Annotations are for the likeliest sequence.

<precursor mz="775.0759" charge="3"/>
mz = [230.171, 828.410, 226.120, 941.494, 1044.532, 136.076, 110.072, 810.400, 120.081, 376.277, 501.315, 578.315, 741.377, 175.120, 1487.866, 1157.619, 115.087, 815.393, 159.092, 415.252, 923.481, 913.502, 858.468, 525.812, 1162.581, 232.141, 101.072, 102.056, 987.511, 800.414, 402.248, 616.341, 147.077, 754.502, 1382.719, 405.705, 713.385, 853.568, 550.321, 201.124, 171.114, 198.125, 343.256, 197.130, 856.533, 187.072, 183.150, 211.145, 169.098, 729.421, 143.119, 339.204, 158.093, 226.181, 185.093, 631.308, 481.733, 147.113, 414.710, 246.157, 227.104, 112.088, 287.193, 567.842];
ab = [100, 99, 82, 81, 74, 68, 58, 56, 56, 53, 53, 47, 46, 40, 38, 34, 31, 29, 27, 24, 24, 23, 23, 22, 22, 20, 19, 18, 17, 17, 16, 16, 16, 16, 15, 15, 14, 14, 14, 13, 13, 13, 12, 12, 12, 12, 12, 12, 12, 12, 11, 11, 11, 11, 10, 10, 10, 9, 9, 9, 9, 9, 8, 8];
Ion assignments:
| m/z | ion |
|---|---|
| 101.07 | Imm-Q |
| 102.06 | Imm-E |
| 112.09 | Imm-R-NH3 |
| 136.08 | Imm-Y |
| 143.12 | internal LG-CO |
| 158.09 | y1-NH3 |
| 171.11 | internal LG |
| 175.12 | y1 |
| 183.15 | internal LP-CO |
| 187.07 | internal GE |
| 198.13 | internal PQ-CO |
| 201.12 | internal SL |
| 211.15 | internal LP |
| 226.12 | internal PQ |
| 230.17 | intact tag |
| 232.14 | y2 |
| 287.19 | b1 |
| 339.20 | internal LPQ |
| 402.25 | y4 |
| 415.25 | b2 |
| 501.32 | y5 |
| 550.32 | a3 |
| 578.32 | b3 |
| 616.34 | y6 |
| 713.39 | a4 |
| 729.42 | y7 |
| 741.38 | b4 |
| 800.41 | a5 |
| 810.40 | b5-H2O |
| 828.41 | b5 |
| 858.47 | y8 |
| 913.50 | a6 |
| 923.48 | b6-H2O |
| 941.49 | b6 |
| 987.51 | y9 |
| 1044.53 | y10 |
| 1157.62 | y11 |
| 1382.72 | y13 |
Best candidate: [+229.1629]-GQYYSLPQLGEELDVAVGR [0.99]
Modifications: a TMT 6/10/11-plex tag on the N-terminus; Calculated monoisotopic mass: 2322.2059 Da; Bond coverage: 16 of 18; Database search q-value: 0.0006; Protein: Aconitate hydratase (acnA, Q0K8F1); Protein positions: 20-38; Taxon: Cupriavidus necator; Neutral mass: 2322.206 Da

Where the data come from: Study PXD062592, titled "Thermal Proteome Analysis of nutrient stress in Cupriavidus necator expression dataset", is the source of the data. Sample source (organism): Cupriavidus necator H16. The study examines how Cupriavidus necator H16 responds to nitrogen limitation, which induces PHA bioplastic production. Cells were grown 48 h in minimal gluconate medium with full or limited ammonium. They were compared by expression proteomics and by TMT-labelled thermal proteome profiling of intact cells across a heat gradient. Sample details: strain: H16; material: cells. Digestion was done with trypsin. Measured on Q Exactive. Where isotope peaks gave a fragment's charge, it was converted to its singly charged m/z.